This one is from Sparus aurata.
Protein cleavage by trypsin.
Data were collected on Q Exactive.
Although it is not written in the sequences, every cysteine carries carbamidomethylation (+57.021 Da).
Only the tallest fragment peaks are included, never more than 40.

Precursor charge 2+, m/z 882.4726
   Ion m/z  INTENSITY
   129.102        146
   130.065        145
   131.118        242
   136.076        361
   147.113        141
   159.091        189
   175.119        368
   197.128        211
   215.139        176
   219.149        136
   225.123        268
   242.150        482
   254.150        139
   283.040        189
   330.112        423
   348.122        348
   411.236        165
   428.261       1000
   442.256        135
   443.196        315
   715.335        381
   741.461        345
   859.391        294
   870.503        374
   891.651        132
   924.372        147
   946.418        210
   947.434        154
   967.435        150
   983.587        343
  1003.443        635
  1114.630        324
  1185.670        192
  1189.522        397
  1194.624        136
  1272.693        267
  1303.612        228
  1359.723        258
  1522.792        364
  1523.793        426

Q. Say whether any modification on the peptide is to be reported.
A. None to report.

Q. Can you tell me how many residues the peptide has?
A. A total of 16 residues.

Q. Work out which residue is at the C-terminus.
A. It is arginine (R).

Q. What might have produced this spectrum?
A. IQYSSAMLESLLPGVR [99%]

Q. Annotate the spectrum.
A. 136.08 = immonium Y, 175.12 = y1, 225.12 = b2-NH3, 242.15 = b2, 254.15 = PGV internal, 411.24 = y4-NH3, 428.26 = y4, 741.46 = y7, 870.50 = y8, 983.59 = y9, 1114.63 = y10, 1185.67 = y11, 1272.69 = y12, 1359.72 = y13, 1522.79 = y14, 1523.79 = y14 13C
Probably co-isolated: DMTLLWGSGSPPCWR (2+), giving 348.12 = b3, 715.34 = y5, 859.39 = y7, 946.42 = y8, 1003.44 = y9, 1189.52 = y10